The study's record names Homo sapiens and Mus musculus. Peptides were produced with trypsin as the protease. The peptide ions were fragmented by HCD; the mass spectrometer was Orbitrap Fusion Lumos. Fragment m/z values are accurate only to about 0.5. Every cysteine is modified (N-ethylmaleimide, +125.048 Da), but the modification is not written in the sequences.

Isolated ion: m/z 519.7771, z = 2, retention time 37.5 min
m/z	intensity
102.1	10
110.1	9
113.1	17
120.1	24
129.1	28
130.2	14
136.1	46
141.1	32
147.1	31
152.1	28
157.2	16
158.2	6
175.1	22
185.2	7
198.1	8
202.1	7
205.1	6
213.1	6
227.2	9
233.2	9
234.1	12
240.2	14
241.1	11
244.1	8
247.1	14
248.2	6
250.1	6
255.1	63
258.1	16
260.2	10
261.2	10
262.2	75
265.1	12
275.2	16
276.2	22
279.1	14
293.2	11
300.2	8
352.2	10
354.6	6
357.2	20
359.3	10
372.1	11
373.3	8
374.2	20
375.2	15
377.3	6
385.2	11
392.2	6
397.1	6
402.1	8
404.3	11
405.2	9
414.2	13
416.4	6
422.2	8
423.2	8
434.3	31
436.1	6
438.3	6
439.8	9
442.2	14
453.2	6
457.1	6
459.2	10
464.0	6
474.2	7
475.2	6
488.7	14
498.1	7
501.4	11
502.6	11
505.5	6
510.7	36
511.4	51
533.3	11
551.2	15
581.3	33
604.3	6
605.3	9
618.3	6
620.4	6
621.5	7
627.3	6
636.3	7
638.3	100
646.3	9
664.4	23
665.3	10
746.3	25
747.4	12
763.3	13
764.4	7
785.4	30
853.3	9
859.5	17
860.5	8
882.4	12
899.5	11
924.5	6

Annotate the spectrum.
110.1  immonium H
129.1  y1-H2O
147.1  y1
152.1  a1
258.1  y2-H2O
265.1  a2
275.2  b2-H2O
276.2  y2
293.2  b2
357.2  y3-H2O
375.2  y3
404.3  b3-H2O
422.2  b3
510.7  p-H2O²⁺
533.3  b4-H2O
551.2  b4
636.3  a5
646.3  b5-H2O
664.4  b5
665.3  b5+i
746.3  y6
747.4  y6+i
763.3  b6
764.4  b6+i
859.5  y7
860.5  y7+i

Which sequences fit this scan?
[+42.0106]-HLEEIVEK [good, 85%]; or something unlisted [speculative, 15%]

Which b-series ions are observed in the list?
b2, b3, b4, b5 and b6.

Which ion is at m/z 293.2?
m/z 293.2, ion b2, the first 2 residues (HL), charge 1+.

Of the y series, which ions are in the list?
y1, y2, y3, y6 and y7.

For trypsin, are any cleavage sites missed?
None were missed.